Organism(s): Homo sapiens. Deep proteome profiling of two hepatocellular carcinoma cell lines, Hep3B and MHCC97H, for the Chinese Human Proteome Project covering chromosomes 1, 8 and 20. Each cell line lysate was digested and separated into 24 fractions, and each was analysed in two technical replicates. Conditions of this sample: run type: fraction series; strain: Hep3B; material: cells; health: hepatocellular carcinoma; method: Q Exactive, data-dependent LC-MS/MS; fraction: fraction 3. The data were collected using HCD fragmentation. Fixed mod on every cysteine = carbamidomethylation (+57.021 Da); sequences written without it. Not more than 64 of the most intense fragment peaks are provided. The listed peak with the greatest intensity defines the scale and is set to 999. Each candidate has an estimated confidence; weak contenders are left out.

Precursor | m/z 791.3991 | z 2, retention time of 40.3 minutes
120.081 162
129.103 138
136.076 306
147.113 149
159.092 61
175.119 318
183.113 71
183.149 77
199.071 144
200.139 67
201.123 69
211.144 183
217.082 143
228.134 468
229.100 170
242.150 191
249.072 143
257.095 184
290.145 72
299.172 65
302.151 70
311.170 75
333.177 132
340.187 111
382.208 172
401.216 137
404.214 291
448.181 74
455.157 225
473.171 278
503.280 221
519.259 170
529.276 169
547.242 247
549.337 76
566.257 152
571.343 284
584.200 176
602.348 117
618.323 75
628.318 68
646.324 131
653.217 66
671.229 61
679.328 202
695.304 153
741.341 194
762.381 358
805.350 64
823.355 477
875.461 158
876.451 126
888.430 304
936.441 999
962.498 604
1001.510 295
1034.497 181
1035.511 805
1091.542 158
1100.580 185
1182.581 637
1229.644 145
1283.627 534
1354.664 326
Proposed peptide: AGVATFVIQEEFDR
Est. probability: 0.85
Next best: AGVATFVLQEEFDR (0.15)
Modified residues: none | Calculated monoisotopic mass: 1580.7835 Da | Share of listed intensity explained: 43% | Neutral mass: 1580.784 Da | Order taken from the database: A1-V3, E11-F12
Explained peaks, assuming the first: 936.44 [y(7)] | 1035.51 [y(8)] | 1182.58 [y(9)] | 1283.63 [y(10)] | 823.36 [y(6)] | 228.13 [b(3)] | 1354.66 [y(11)] | 175.12 [y(1)] | 242.15 [internal IQ] | 382.21 [b(5)-H2O] | 529.28 [b(6)-H2O] | 120.08 [imm F] | 695.30 [y(5)] | 566.26 [y(4)] | 290.15 [y(2)] | 200.14 [a(3)] | 299.17 [b(4)] | 805.35 [y(6)-H2O]